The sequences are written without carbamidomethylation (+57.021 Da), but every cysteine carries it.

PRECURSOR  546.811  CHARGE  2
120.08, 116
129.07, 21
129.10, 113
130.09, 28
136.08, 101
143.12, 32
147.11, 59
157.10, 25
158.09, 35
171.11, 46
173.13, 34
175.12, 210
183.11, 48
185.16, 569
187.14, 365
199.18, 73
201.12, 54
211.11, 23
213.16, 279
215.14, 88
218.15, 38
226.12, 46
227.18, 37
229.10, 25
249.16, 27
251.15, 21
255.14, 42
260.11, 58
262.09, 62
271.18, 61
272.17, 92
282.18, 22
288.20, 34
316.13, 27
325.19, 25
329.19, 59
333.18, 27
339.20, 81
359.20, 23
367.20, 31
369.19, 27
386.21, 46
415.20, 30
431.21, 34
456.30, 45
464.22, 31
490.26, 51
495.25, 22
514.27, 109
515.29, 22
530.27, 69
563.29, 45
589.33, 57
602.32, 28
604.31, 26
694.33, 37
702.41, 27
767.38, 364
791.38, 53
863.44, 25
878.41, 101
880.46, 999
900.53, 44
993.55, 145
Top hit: VLLD(-18.01)GVQNPR (85%)
Modified residues: dehydration on D4
Elemental formula: C48H81N15O14
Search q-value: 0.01
Organism: Homo sapiens
Precursor neutral mass: 1091.607 Da
Peaks accounted for:
y1	175.12
y2	272.17
y3	386.21
y4	514.27
y7	767.38
y8	880.46
y9	993.55
b2	213.16
y1-17	158.09
y2-17	255.14
y3-17	369.19
y8-17	863.44
a2	185.16
internal-GV-28	129.10
internal-GV	157.10
internal-LD(-18.01)-28	183.11
internal-LL-28	199.18
internal-LD(-18.01)	211.11
internal-LL	227.18
internal-LD(-18.01)GV	367.20

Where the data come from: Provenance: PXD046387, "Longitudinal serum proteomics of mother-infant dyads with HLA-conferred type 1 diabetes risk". The sample analysed here came from Homo sapiens. Sample details: material: serum; clinical group: HLA-conferred type 1 diabetes risk; time: time of delivery. The peptides come from proteins digested with trypsin. Fragmentation: HCD; instrument: Q Exactive HF.